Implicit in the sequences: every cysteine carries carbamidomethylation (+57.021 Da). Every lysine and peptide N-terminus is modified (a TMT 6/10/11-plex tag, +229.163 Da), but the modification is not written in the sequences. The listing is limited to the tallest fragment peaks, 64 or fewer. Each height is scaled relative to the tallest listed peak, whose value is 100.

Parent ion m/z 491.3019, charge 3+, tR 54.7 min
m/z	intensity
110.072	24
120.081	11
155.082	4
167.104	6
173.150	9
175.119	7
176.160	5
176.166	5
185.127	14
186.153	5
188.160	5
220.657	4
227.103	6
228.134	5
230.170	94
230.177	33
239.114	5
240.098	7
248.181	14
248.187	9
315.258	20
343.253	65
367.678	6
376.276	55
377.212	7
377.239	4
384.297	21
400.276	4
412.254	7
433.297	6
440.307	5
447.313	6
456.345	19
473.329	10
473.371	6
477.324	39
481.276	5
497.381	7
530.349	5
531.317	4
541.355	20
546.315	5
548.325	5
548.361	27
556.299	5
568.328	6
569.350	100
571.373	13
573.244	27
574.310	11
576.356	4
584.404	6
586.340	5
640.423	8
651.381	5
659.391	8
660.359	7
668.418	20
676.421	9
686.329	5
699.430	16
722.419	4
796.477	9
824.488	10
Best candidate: LPEVQQATK, probability 99%
Modified residues: only the fixed ones | Molecular formula: C60[13C]8H116N14[15N]2O19 | Precursor mass error: +1.8 ppm | Bond coverage: 8 of 8 | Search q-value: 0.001 | Protein: Treacle protein (TCOF1, Q13428) | Residues: 1130-1138 | Measured neutral mass: 1470.884 Da | Order taken from the database: none
Fragment assignments:
  227.103 PE internal
  228.134 VQ internal
  230.170 whole tag
  315.258 a1
  343.253 b1
  376.276 y1
  440.307 b2
  477.324 y2
  530.349 y3-H2O
  541.355 a3
  548.361 y3
  569.350 b3
  640.423 a4
  659.391 y4-NH3
  668.418 b4
  676.421 y4
  796.477 b5

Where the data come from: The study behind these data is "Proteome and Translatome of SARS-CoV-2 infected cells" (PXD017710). Sample organism: Homo sapiens. The sample: run type: fraction series; material: cells; fraction: 5. The proteins were cleaved with trypsin. Acquisition details: instrument Q Exactive HF, fragmentation HCD.